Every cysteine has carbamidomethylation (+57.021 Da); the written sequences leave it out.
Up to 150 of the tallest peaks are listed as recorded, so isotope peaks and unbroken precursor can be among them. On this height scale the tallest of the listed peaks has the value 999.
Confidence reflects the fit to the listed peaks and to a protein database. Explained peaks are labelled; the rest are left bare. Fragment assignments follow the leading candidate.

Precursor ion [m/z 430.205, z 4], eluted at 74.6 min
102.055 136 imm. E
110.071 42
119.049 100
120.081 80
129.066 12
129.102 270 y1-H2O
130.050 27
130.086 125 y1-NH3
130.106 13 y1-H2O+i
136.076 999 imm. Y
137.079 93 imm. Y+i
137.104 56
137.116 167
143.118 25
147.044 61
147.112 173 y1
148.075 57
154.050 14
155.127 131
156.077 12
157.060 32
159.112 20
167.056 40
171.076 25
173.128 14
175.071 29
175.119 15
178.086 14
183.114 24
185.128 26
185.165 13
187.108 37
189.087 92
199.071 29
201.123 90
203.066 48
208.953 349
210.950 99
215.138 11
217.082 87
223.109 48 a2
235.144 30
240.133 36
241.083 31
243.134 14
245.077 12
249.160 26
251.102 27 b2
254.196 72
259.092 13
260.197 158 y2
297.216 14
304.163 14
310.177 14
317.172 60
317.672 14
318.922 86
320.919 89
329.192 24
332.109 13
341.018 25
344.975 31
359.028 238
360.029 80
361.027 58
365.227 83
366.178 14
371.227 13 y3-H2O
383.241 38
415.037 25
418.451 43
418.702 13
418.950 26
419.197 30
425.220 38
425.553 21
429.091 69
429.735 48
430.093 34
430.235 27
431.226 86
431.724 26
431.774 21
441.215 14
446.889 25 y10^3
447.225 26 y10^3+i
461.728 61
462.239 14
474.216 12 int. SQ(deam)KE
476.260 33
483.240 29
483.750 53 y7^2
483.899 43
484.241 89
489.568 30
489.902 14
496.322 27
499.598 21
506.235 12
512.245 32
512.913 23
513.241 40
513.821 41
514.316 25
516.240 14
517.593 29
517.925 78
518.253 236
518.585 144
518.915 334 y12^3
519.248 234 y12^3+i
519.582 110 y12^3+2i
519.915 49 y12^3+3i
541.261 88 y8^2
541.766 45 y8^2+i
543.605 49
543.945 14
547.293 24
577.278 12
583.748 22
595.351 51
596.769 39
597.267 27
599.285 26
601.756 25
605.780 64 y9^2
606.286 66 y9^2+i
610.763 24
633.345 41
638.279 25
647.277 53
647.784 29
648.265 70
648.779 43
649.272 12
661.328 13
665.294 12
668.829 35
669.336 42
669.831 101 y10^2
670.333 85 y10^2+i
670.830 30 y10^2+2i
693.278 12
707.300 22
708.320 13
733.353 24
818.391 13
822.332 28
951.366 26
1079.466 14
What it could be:
- YSQ(deam)KEDRYEEEIK: 85%
- YSQKEDRYEEEIK with an M+1 precursor: 10%
Modifications: deamidation on Q3
Formula: C74H112N18O29
Calculated mass: 1716.7843 Da
Cleavages seen: 8 of 12
From protein: Tropomyosin alpha-1 chain (TPM1, P09493)
Protein positions: 214-226
Protein's organism: Homo sapiens

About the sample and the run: The biological source of the sample is Homo sapiens. For digestion, trypsin was used. How were the ions fragmented? By HCD.